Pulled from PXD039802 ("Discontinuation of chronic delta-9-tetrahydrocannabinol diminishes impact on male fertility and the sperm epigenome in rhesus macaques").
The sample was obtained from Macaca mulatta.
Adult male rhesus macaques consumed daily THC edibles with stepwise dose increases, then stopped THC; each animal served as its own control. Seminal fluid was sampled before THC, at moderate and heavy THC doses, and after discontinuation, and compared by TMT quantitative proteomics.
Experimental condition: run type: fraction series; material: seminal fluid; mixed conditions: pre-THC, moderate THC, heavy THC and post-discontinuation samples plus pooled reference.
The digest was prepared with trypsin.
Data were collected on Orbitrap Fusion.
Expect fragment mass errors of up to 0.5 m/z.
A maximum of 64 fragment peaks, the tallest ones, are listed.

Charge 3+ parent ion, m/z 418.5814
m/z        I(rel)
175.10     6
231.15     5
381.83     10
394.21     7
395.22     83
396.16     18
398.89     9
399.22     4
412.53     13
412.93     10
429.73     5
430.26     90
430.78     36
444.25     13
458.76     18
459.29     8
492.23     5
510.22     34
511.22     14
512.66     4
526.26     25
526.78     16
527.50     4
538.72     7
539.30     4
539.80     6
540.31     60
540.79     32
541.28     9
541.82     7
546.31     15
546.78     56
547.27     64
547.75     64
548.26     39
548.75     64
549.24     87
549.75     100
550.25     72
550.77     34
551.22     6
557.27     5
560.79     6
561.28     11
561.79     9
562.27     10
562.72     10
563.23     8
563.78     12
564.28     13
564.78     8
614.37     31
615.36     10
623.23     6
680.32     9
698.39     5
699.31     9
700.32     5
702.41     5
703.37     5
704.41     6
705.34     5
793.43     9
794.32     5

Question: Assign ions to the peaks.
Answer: 175.10 y1 +R, 395.22 y3 +GY, 510.22 y4 +D, 623.23 y5 +L, 680.32 y6 +G, 793.43 y7 +L, 231.15 b1++ +[TMTpro]-R, 430.26 b5++, 458.76 b6++ +G, 540.31 b7++ +Y, 492.23 y4-H2O, 546.31 a2, 412.93 precursor-H2O+++, 396.16 y3 isotope, 511.22 y4 isotope, 794.32 y7 isotope

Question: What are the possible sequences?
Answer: [TMTpro]-RLGLDGYR (0.99)

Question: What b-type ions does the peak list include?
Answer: b1, b5, b6 and b7.

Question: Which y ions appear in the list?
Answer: y1, y3, y4, y5, y6 and y7.